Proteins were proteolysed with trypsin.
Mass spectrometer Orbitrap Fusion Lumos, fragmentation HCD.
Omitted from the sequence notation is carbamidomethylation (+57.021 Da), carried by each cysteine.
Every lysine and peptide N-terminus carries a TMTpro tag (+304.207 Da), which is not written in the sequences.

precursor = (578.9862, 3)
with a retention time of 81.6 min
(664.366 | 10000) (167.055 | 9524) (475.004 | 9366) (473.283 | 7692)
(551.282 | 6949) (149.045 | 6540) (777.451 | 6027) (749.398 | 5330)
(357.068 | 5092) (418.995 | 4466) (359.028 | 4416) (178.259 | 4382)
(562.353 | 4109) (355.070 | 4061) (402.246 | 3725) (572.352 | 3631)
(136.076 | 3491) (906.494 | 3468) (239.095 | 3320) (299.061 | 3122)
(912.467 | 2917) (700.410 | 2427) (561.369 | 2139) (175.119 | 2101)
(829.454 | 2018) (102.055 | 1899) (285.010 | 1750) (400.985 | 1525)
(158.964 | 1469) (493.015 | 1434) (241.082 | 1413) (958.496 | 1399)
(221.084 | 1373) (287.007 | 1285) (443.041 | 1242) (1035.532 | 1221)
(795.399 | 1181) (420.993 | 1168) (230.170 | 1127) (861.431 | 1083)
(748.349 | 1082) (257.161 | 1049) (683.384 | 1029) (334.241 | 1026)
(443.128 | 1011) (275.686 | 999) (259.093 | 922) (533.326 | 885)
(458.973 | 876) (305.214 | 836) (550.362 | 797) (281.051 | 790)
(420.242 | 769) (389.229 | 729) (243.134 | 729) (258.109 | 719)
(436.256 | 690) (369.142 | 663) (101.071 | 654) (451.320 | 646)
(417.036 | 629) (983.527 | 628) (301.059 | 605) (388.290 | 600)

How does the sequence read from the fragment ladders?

The neutral mass is 1733.937 Da for the 3+ precursor at m/z 578.9862.

Here is the y series, read from the C-terminus and starting from water plus a proton (19.018):
y1 175.119: +156.101 = R
y ion 402.246: +227.127 = a mass that would fit A + R, or L/I + N, or Q + V
y ion 473.283: +71.037 = A
y ion 572.352: +99.069 = V
y ion 700.410: +128.058 = Q
y ion 829.454: +129.044 = E
y ion 958.496: +129.042 = E
Gap from the last y ion to MH+: 776.45 = a gap that this step does not resolve

Reading from the N-terminal end, the b series starts at a proton (1.007):
b1 436.256: +435.249 = M with the terminal +304.21
b2 551.282: +115.026 = D
b3 664.366: +113.084 = L/I
b4 777.451: +113.085 = L/I
b5 906.494: +129.043 = E
b6 1035.532: +129.038 = E

Putting the steps together: MDLLEEQVA[227.127]R. This is not a full sequence. L is written for L/I.

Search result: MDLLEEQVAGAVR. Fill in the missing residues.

Gap 227.127 -> GAV (227.127)
Total: 1733.931 Da calculated, 1733.937 Da from the precursor.

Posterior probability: 0.99
Labelled peaks:
  664.37 b3
  473.28 y5
  551.28 b2
  777.45 b4
  402.25 y4
  572.35 y6
  906.49 b5
  700.41 y7
  175.12 y1
  829.45 y8
  102.06 immonium E
  958.50 y9
  1035.53 b6
  257.16 y2-NH3
  683.38 y7-NH3
  305.21 cleaved tag
  436.26 b1
  101.07 immonium Q